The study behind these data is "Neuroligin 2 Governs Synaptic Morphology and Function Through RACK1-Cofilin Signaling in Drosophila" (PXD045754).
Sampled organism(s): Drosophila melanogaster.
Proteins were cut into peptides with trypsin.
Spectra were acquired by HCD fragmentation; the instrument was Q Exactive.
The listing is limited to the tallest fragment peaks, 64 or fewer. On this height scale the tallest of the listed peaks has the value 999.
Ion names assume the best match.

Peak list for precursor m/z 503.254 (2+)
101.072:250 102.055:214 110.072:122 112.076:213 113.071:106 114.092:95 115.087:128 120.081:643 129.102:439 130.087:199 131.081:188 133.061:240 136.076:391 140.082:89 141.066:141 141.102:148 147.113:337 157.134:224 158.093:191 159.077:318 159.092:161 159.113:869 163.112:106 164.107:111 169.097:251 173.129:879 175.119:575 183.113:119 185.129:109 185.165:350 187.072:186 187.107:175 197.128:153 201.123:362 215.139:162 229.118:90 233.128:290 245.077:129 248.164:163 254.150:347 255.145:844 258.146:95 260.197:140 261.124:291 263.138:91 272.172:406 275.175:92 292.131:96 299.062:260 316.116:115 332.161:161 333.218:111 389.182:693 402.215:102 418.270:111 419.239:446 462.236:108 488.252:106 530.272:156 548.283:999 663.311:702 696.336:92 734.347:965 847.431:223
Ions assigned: 102.06 (immonium E), 120.08 (immonium F), 131.08 (a2), 141.07 (b2-18), 157.13 (int LA-28), 158.09 (y1-17), 159.08 (b2), 173.13 (int SL-28), 175.12 (y1), 183.11 (int SL-18), 185.13 (int LA), 187.07 (int AD), 201.12 (int SL), 245.08 (int DE), 254.15 (b3-18), 255.15 (y2-17), 272.17 (y2), 316.12 (int ADE), 332.16 (y5^2), 402.22 (y3-17), 419.24 (y3), 530.27 (y4-18), 548.28 (y4), 663.31 (y5), 847.43 (y7)
Potential peptides:
1. ASLADEFPR (confident, 99%)
Intensity explained: 50% | Cleavages seen: 6 of 8 | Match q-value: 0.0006 | Protein match: Muscle-specific protein 300 kDa (Msp300, M9MRD1) | Position in protein: 4758-4766 | Organism: Drosophila melanogaster | Neutral mass: 1004.493 Da | Residues the ladder does not order: A1-S2, L3-A4